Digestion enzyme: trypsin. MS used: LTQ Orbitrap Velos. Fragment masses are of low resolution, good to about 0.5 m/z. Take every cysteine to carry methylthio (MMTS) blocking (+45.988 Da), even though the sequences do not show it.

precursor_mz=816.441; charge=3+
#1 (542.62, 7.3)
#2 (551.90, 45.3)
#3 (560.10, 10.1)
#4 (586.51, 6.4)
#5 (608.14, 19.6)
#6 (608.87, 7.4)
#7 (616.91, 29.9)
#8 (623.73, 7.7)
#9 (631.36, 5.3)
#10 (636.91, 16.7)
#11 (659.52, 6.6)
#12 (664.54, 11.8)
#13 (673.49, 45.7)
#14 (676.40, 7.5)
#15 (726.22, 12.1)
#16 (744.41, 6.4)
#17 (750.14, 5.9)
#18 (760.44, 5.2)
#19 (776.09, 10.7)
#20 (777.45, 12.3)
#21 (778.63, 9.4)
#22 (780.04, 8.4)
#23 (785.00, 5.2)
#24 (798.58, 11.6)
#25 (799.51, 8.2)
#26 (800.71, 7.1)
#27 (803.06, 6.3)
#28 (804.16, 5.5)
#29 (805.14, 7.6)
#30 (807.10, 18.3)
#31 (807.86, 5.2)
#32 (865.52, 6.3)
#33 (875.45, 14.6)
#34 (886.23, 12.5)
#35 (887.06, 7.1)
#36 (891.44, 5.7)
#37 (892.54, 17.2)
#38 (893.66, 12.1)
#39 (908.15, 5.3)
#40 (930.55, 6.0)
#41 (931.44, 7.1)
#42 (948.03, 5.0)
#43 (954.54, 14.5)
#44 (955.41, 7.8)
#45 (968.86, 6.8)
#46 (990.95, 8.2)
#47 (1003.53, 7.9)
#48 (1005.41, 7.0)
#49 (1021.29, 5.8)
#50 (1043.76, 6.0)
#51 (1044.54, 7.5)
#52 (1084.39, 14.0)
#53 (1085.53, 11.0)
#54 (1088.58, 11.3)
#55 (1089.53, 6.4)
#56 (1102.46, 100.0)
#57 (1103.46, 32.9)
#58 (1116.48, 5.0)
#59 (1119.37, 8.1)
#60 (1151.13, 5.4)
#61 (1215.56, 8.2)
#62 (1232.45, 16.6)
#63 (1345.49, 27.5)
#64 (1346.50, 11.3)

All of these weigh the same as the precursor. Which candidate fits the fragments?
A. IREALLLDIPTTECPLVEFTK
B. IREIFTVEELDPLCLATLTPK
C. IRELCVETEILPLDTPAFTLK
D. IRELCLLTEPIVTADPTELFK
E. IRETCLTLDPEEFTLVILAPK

Best fit: C

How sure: probable, 90%
Interpreted peaks:
551.90 → y10++
560.10 → b9++
616.91 → b10++
673.49 → b11++
676.40 → y6
777.45 → y7
780.04 → y14++
886.23 → b15++
892.54 → y8
893.66 → y8 isotope
1005.41 → y9
1102.46 → y10
1103.46 → y10 isotope
1119.37 → b9
1151.13 → b20++
1215.56 → y11
1232.45 → b10
1345.49 → b11
1346.50 → b11 isotope